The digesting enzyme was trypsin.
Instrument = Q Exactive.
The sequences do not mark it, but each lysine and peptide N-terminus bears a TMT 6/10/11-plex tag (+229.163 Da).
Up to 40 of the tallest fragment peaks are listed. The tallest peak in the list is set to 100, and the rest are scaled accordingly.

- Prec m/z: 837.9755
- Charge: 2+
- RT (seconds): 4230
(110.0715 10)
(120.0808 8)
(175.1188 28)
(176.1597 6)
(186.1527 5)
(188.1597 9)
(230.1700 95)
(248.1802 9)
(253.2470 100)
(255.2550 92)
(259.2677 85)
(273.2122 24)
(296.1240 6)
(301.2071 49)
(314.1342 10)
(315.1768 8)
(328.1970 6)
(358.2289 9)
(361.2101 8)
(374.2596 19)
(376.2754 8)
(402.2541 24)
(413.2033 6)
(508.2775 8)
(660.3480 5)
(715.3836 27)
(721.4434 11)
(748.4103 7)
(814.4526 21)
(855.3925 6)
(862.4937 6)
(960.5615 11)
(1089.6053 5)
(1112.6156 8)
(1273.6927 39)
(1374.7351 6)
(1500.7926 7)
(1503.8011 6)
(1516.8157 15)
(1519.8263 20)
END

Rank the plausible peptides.
ATPSEVLANAFGLR (0.99)

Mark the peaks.
120.08: F immonium, 175.12: y1, 230.17: whole tag, 273.21: a1, 296.12: internal PSE-H2O, 301.21: b1, 314.13: internal PSE, 328.20: y3-NH3, 374.26: a2, 402.25: b2, 413.20: internal PSEV, 660.35: y6-NH3, 715.38: b5, 748.41: y7, 814.45: b6, 960.56: y9, 1089.61: y10, 1112.62: b9, 1273.69: y12, 1374.74: y13

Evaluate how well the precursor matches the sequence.
The computed m/z is 837.9725; the error is therefore +3.6 ppm.